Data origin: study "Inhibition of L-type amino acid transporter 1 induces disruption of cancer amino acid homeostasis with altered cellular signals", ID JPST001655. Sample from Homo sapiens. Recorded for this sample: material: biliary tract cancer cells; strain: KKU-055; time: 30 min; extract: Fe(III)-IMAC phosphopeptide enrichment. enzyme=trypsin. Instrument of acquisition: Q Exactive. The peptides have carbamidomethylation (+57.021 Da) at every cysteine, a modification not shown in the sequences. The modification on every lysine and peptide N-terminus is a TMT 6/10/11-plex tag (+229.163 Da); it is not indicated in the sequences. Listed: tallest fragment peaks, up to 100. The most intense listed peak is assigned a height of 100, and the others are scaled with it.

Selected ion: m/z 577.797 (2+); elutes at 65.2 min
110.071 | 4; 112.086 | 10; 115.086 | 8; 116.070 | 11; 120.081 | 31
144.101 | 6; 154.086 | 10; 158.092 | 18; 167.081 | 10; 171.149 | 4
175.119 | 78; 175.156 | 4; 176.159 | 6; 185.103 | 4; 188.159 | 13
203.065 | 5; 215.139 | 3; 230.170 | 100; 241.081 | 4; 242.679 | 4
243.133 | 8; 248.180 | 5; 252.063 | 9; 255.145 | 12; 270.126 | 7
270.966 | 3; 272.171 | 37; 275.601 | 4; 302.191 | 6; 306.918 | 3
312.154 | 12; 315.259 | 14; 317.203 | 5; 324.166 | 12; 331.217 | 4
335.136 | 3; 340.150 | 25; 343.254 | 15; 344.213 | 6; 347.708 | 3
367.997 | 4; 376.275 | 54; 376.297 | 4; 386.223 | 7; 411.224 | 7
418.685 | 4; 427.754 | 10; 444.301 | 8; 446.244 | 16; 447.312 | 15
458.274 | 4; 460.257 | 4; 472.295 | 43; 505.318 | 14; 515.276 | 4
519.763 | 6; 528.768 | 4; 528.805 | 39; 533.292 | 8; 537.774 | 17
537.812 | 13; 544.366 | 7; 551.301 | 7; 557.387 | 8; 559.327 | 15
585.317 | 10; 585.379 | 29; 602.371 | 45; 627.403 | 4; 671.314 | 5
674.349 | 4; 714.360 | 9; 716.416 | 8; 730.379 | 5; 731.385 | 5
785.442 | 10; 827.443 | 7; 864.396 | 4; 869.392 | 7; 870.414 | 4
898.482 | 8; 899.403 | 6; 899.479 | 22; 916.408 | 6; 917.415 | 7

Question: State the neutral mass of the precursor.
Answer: Mass (neutral) 1153.579 Da, computed as (m/z − 1.00728) × 2.

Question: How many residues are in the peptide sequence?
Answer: The peptide has 7 residues.

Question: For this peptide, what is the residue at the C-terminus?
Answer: The residue is arginine (R).

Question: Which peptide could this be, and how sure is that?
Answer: IEIMS(+79.97)PR - 99%

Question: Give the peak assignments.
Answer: y1 +R = 175.119; y2 +P = 272.171; b1 +I = 343.254; b2 +E = 472.295; b3 +I = 585.379; b4 +M = 716.416; y1-NH3 = 158.092; y2-NH3 = 255.145; y5-H3PO4 = 585.317; y6-H3PO4 = 714.360; b5-H3PO4 = 785.442; a1 = 315.259; a2 = 444.301; a3 = 557.387; precursor-H3PO4^2 = 528.805; imm. R-NH3 = 112.086; tag ion = 230.170

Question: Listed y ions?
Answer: y1 and y2.